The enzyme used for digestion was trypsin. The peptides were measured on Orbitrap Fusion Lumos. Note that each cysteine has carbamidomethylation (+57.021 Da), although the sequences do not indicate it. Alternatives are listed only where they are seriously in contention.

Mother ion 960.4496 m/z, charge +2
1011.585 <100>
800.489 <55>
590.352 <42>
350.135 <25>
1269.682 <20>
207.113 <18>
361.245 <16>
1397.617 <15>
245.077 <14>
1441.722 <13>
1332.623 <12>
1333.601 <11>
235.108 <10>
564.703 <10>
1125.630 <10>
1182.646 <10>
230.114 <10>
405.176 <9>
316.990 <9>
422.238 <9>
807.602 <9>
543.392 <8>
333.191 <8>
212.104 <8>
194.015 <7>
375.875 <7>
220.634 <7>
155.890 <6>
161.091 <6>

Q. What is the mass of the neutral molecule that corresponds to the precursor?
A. 1918.885 Da, obtained as 2 × (m/z − 1.00728).

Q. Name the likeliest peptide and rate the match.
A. YADEGDSGNPNPITQTLK, probability 99%

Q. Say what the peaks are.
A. 1011.585 y9, 800.489 y7, 590.352 y5, 350.135 b3, 1269.682 y12, 207.113 a2, 361.245 y3, 245.077 internal-DE, 1441.722 y14, 235.108 b2, 1125.630 y10, 1182.646 y11, 230.114 internal-TQ, 422.238 internal-PNPI, 212.104 internal-NP

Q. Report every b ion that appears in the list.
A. b2 and b3.

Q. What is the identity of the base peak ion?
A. Ion: y9. m/z: 1011.585. Corresponds to the last 9 residues (PNPITQTLK), charge 1+.

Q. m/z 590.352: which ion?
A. m/z 590.352 corresponds to y5, i.e. the last 5 residues (TQTLK), charge 1+.

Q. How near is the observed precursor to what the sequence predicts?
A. A theoretical m/z of 960.4527 puts the error at -3.2 ppm.